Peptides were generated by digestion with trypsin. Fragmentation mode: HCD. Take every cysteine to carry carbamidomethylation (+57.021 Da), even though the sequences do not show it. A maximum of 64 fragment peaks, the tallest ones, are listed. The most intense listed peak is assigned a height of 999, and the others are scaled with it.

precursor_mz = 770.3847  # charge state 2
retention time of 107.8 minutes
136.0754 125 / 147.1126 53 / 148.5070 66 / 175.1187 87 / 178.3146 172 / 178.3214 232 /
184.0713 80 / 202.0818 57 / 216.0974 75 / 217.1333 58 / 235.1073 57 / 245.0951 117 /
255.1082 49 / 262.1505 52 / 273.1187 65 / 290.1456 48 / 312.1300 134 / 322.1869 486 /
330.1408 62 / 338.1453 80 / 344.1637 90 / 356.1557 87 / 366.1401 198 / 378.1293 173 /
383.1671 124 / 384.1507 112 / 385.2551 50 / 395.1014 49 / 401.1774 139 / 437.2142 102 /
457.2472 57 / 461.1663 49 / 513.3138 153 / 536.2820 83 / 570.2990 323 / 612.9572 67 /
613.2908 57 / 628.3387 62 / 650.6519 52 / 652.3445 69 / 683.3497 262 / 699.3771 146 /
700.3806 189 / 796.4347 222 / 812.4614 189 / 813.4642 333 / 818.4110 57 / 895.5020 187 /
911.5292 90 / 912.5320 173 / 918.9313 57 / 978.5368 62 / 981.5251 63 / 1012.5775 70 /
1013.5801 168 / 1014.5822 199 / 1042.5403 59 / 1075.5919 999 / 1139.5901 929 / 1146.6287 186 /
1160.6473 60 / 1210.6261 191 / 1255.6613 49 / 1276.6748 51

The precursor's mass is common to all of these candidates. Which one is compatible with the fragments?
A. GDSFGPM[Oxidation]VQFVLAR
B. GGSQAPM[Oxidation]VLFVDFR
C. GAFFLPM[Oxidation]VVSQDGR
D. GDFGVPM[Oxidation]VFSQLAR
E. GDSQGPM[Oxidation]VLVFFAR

B
Compare the matched b and y ions: 1 for A, 14 for B, 2 for C, 1 for D and 1 for E.

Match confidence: very strong
Peaks accounted for:
ion	m/z
y1	175.1187
y2	322.1869
y3	437.2142
y4	536.2820
y5	683.3497
y6	796.4347
y7	895.5020
y8	1042.5403
y9	1139.5901
y9^2	570.2990
y10	1210.6261
b3	202.0818
b4	330.1408
b5	401.1774
y8-64	978.5368
y9-64	1075.5919
y10-64	1146.6287
b3-18	184.0713
b4-18	312.1300
b5-18	383.1671
b5-17	384.1507
internal GSQ-18	255.1082
internal GSQ	273.1187
internal PM[Oxidation]V	344.1637
internal PM[Oxidation]VL	457.2472
Likely co-fragmented peptide: FDDFTVIADQPIR, 2+, precursor 768.89. Ions: b3 378.1293, y3 385.2551, y4 513.3138, y5 628.3387, y6 699.3771, y7 812.4614, y8 911.5292, y9 1012.5775